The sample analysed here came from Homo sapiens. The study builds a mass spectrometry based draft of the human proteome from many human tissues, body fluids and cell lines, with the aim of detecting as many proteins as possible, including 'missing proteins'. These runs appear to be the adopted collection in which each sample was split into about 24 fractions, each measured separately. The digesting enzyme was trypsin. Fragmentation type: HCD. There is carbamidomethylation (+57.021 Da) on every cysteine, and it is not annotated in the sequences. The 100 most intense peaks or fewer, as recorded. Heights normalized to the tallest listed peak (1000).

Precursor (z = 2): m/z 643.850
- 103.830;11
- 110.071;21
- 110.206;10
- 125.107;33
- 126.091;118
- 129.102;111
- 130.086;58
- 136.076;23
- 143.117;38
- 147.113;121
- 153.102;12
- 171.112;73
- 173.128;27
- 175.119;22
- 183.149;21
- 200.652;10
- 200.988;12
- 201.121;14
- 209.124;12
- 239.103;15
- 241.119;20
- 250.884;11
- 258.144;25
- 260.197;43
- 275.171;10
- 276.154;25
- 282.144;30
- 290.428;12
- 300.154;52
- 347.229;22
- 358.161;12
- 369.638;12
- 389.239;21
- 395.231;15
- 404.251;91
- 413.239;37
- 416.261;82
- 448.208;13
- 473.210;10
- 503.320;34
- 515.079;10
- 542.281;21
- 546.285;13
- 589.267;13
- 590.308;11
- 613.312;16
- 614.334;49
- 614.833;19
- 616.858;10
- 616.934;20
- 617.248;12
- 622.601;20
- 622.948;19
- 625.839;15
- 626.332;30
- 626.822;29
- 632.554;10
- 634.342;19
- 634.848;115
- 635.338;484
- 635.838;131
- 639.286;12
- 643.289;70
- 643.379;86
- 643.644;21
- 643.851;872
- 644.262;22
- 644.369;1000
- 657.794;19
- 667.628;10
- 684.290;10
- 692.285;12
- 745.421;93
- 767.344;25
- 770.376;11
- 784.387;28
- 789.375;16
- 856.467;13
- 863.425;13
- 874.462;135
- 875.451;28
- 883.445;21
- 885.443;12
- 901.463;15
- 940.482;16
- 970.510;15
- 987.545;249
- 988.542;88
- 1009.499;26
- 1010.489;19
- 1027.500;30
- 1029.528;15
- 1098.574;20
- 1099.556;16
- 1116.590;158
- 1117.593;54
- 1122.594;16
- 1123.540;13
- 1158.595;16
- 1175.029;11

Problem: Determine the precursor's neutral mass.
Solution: M = (m/z − 1.00728) × 2 = 1285.685 Da.

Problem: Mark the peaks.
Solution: {"129.102": "y1-H2O", "130.086": "y1-NH3", "143.117": "a1", "147.113": "y1", "171.112": "b1", "173.128": "int. SL-CO", "201.121": "int. SL", "258.144": "int. GSL", "260.197": "y2", "282.144": "b2-H2O", "300.154": "b2", "347.229": "y3", "395.231": "b3-H2O", "404.251": "y4", "413.239": "b3", "503.320": "y5", "542.281": "b4", "634.848": "p-H2O²⁺", "635.338": "p-NH3²⁺", "635.838": "p-NH3²⁺ M+1", "643.851": "p²⁺", "745.421": "y7", "784.387": "b6", "874.462": "y8", "883.445": "b7", "940.482": "b8", "970.510": "y9-NH3", "987.545": "y9", "988.542": "y9 M+1", "1009.499": "b9-H2O", "1010.489": "b9-NH3", "1027.500": "b9", "1098.574": "y10-H2O", "1099.556": "y10-NH3", "1116.590": "y10", "1117.593": "y10 M+1"}

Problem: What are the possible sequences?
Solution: [Acetyl]-KELENQVGSLK
Confidence: confident, 99%

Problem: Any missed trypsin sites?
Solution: 1, namely after K1.

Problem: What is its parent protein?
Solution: Sarcolemmal membrane-associated protein (SLMAP, Q14BN4), residues 716 to 726.